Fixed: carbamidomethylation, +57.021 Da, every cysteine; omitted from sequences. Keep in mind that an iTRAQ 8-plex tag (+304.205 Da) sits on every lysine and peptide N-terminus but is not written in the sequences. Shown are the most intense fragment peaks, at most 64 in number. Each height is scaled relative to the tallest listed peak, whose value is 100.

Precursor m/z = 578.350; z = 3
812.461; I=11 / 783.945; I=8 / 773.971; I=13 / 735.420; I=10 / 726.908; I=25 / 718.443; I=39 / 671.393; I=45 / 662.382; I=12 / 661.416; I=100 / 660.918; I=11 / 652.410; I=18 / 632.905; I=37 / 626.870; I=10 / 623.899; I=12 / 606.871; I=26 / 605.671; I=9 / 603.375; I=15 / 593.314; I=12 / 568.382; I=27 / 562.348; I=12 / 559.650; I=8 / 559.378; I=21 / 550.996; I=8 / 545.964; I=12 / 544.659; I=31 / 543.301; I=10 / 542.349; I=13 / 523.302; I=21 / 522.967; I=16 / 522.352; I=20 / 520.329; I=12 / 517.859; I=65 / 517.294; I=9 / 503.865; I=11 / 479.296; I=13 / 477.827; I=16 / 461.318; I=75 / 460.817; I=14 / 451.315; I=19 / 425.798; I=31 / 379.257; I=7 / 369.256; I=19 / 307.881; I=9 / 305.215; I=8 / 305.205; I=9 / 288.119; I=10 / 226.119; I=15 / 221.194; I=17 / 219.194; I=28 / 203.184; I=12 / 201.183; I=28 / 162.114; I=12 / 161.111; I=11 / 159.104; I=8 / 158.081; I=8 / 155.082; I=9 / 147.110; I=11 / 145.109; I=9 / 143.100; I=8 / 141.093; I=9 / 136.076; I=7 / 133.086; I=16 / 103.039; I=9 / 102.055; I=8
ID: none found
Neutral mass: 1732.028 Da

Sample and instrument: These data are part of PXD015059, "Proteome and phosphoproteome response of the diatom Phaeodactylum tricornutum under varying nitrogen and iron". Biological source: Phaeodactylum tricornutum. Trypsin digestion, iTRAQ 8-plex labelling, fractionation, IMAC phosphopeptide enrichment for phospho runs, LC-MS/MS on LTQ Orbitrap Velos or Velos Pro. Conditions of this sample: material: cells; fraction: fraction 2. Instrument | LTQ Orbitrap Velos.